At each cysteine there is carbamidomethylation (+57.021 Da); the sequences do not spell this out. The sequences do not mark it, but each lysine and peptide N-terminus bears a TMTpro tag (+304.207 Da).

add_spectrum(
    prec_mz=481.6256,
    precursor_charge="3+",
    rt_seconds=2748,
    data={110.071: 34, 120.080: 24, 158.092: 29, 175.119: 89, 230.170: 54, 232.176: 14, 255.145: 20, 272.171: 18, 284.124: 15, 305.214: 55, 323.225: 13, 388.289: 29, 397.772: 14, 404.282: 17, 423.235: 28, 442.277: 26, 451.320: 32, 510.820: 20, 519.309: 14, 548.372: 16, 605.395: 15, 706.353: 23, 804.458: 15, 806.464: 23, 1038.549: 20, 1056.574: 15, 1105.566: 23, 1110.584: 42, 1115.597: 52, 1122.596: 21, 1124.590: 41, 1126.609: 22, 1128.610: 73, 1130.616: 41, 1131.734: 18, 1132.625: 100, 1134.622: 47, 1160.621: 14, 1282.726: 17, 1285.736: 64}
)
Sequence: KGPEFTR
Estimated confidence: fairly confident, 95%
PTMs: only the fixed ones | Chemical formula: C53[13C]14H109N13[15N]4O17 | Calculated monoisotopic mass: 1441.8538 Da | Bonds covered: 4 of 6 | Organism: Mus musculus | Neutral mass: 1441.855 Da | Stretches of unproven order: P3-E4, F5-T6
Annotated peaks: y1 at 175.119, whole tag at 305.214, y1-NH3 at 158.092, y3 at 423.235, F immonium at 120.080, y6 at 706.353, b4++ at 510.820, b2++ at 397.772

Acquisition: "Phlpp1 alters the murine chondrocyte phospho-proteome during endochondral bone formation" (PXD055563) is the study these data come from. Source species: Mus musculus. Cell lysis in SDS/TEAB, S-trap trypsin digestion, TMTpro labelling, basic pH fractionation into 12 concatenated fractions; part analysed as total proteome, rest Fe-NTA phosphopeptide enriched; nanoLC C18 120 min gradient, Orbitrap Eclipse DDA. Recorded for this sample: material: chondrocytes; extract: total protein (unenriched); fraction: 10. For digestion, trypsin was used.